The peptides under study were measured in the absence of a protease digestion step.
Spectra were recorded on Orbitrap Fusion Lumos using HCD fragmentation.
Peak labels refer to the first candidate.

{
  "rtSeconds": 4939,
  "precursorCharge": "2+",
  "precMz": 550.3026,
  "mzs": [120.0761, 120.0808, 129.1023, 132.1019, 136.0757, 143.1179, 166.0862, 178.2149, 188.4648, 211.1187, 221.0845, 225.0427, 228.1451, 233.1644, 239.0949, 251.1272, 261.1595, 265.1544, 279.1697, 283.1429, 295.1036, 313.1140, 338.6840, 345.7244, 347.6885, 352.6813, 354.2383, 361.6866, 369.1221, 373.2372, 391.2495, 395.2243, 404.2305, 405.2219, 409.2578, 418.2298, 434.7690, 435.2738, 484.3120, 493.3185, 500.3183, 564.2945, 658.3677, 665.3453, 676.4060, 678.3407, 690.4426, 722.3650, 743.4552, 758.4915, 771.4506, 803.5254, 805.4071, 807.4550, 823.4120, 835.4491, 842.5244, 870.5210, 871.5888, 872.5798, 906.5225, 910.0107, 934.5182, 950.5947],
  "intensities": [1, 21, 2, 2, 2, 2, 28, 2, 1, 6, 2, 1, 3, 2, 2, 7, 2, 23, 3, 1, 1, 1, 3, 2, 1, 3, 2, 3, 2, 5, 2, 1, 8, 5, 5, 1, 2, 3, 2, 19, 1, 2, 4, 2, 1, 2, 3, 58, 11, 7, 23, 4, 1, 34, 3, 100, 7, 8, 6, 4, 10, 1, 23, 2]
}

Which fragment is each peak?
  166.0862 y1 +F
  265.1544 y2 +V
  564.2945 b4
  665.3453 b5 +T
  722.3650 b6 +G
  361.6866 b6^2
  835.4491 b7 +I
  418.2298 b7^2
  934.5182 b8 +V
  658.3677 b6-CH4SO
  352.6813 b6-H2O^2
  771.4506 b7-CH4SO
  870.5210 b8-CH4SO
  807.4550 a7
  906.5225 a8
  233.1644 int LF-CO
  261.1595 int LF
  120.0808 immonium F

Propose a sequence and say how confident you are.
M[Oxidation]RLFTGIVF - 0.99

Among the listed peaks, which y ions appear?
y1 and y2.

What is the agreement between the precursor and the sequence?
The theoretical value, m/z 550.3021, yields a relative error of +1.0 ppm.

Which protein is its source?
Serum amyloid A-4 protein (SAA4, P35542), residues 1 to 9.